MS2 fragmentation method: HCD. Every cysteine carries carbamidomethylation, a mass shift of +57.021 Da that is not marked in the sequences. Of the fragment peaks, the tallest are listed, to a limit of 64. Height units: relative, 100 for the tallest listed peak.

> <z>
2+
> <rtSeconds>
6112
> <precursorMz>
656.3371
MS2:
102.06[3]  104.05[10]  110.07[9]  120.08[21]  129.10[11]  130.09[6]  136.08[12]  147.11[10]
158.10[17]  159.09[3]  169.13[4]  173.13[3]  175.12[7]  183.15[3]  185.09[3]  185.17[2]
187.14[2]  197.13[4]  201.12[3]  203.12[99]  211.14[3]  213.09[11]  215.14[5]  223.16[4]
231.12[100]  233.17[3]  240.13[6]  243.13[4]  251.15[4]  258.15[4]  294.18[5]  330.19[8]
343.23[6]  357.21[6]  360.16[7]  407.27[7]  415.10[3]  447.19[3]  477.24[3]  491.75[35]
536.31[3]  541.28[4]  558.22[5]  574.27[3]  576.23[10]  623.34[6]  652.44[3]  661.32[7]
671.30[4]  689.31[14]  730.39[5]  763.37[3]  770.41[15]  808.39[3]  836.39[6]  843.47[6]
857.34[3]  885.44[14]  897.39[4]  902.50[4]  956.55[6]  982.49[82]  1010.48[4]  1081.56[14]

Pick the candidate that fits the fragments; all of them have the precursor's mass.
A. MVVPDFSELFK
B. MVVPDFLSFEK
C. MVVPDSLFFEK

Option: A; peptide: MVVPDFSELFK. Looking at matched b and y ions, we get 13 for A, 10 for B and 9 for C.

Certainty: 0.99
Peak identities: 102.06 = imm. E | 104.05 = imm. M | 120.08 = imm. F | 129.10 = y1-18 | 130.09 = y1-17 | 147.11 = y1 | 169.13 = internal VP-28 | 185.09 = internal PD-28 | 197.13 = internal VP | 203.12 = a2 | 213.09 = internal PD | 215.14 = internal EL-28 | 231.12 = b2 | 243.13 = internal EL | 294.18 = y2 | 330.19 = b3 | 360.16 = internal PDF | 407.27 = y3 | 447.19 = internal PDFS | 477.24 = internal FSEL | 491.75 = y8^2 | 536.31 = y4 | 541.28 = y9^2 | 576.23 = internal PDFSE | 623.34 = y5 | 689.31 = internal PDFSEL | 770.41 = y6 | 885.44 = y7 | 982.49 = y8 | 1081.56 = y9